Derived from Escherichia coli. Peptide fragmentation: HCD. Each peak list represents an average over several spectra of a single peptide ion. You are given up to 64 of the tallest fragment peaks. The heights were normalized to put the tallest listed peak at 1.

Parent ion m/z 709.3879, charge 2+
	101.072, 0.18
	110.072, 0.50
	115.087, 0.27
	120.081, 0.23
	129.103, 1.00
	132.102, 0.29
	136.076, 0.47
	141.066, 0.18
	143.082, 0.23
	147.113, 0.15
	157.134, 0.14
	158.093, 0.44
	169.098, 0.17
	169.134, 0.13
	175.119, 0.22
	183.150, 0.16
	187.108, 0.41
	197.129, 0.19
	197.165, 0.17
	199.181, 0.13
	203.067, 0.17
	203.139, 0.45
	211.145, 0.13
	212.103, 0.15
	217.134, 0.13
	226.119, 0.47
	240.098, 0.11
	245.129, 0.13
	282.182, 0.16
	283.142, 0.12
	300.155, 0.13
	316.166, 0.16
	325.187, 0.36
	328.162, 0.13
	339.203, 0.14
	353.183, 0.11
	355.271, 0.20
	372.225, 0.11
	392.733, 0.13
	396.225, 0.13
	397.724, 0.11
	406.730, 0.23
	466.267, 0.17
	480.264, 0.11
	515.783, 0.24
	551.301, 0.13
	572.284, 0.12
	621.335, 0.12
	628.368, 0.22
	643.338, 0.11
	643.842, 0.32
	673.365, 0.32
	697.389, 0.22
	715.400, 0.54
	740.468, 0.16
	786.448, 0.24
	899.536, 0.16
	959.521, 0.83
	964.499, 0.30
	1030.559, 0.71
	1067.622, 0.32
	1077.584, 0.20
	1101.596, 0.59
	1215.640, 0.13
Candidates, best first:
1) KLLTGDSPFAANAL, 99%
PTMs: none
Elemental formula: C64H104N16O20
Cleavages seen: 9 of 13
Protein: Protein/nucleic acid deglycase 1 (hchA, P31658)
Residues: 256-269
Protein's organism: Escherichia coli
Order not shown by the fragments: K1-L3, T4-D6
Ions assigned:
	101.072, 0.18 (n/a)
	110.072, 0.50 (n/a)
	115.087, 0.27 (n/a)
	120.081, 0.23 (F immonium)
	129.103, 1.00 (n/a)
	132.102, 0.29 (y(1)+)
	136.076, 0.47 (n/a)
	141.066, 0.18 (n/a)
	143.082, 0.23 (n/a)
	147.113, 0.15 (n/a)
	157.134, 0.14 (n/a)
	158.093, 0.44 (n/a)
	169.098, 0.17 (n/a)
	169.134, 0.13 (n/a)
	175.119, 0.22 (n/a)
	183.150, 0.16 (n/a)
	187.108, 0.41 (n/a)
	197.129, 0.19 (n/a)
	197.165, 0.17 (n/a)
	199.181, 0.13 (n/a)
	203.067, 0.17 (n/a)
	203.139, 0.45 (y(2)+)
	211.145, 0.13 (n/a)
	212.103, 0.15 (n/a)
	217.134, 0.13 (n/a)
	226.119, 0.47 (n/a)
	240.098, 0.11 (n/a)
	245.129, 0.13 (n/a)
	282.182, 0.16 (n/a)
	283.142, 0.12 (n/a)
	300.155, 0.13 (y(3)-NH3+)
	316.166, 0.16 (int. PFA)
	325.187, 0.36 (n/a)
	328.162, 0.13 (int. AANA)
	339.203, 0.14 (n/a)
	353.183, 0.11 (n/a)
	355.271, 0.20 (b(3)+)
	372.225, 0.11 (n/a)
	392.733, 0.13 (n/a)
	396.225, 0.13 (n/a)
	397.724, 0.11 (b(8)-H2O++)
	406.730, 0.23 (b(8)++)
	466.267, 0.17 (n/a)
	480.264, 0.11 (b(9)++)
	515.783, 0.24 (b(10)++)
	551.301, 0.13 (b(11)++)
	572.284, 0.12 (int. PFAANA)
	621.335, 0.12 (n/a)
	628.368, 0.22 (b(6)+)
	643.338, 0.11 (n/a)
	643.842, 0.32 (b(13)++)
	673.365, 0.32 (n/a)
	697.389, 0.22 (b(7)-H2O+)
	715.400, 0.54 (b(7)+)
	740.468, 0.16 (n/a)
	786.448, 0.24 (n/a)
	899.536, 0.16 (n/a)
	959.521, 0.83 (b(9)+)
	964.499, 0.30 (n/a)
	1030.559, 0.71 (b(10)+)
	1067.622, 0.32 (n/a)
	1077.584, 0.20 (n/a)
	1101.596, 0.59 (b(11)+)
	1215.640, 0.13 (b(12)+)